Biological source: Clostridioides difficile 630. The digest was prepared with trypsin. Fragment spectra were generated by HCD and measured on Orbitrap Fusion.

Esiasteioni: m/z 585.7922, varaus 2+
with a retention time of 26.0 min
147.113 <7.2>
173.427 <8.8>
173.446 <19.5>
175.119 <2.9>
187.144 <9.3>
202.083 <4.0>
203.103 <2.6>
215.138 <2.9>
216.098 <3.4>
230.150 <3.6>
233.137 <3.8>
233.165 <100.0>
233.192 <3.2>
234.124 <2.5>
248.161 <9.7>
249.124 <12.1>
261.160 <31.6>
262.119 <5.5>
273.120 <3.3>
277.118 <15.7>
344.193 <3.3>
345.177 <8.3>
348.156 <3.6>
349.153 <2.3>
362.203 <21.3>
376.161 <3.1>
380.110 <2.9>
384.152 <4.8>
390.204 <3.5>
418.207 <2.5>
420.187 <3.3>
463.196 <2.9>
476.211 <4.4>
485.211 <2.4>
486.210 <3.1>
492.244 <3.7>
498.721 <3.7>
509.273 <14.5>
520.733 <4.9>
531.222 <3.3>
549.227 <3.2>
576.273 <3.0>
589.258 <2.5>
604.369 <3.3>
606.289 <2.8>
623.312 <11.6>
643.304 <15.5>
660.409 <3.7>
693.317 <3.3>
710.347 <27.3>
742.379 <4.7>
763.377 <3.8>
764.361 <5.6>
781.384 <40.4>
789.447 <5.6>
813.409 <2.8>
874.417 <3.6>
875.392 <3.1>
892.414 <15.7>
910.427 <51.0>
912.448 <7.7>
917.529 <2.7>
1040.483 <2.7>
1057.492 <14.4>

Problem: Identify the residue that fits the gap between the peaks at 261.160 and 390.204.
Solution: That is a gap of 129.044, so it matches glutamate (E) (residue mass 129.043).

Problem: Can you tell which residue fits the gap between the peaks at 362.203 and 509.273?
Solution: The gap comes to 147.070. The residue that fits is phenylalanine (F), residue mass 147.068.

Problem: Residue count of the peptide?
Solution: Its length is 10 residues.

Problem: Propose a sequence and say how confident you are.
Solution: LFEASNFNTK
Confidence: 0.99
Other candidates: none

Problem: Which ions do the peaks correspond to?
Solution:
ion	m/z
y1	147.113
int SN	202.083
int NT	216.098
y2-H2O	230.150
a2	233.165
int NF-CO	234.124
y2	248.161
int FE-CO	249.124
b2	261.160
int NF	262.119
int ASN	273.120
int FE	277.118
y3-H2O	344.193
y3-NH3	345.177
int FEA	348.156
int SNF	349.153
y3	362.203
int NFN	376.161
b3	390.204
int ASNF	420.187
int SNFN	463.196
y4-NH3	492.244
y4	509.273
y9-NH3^2	520.733
y5-NH3	606.289
y5	623.312
y6-NH3	693.317
y6	710.347
y7-H2O	763.377
y7-NH3	764.361
y7	781.384
y8-H2O	892.414
y8	910.427
y9	1057.492

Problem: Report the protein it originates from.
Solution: Trans-4-hydroxy-L-proline dehydratase activating enzyme (pflE, A0A069AMK2), residues 290 to 299.

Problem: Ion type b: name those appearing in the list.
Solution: b2 and b3.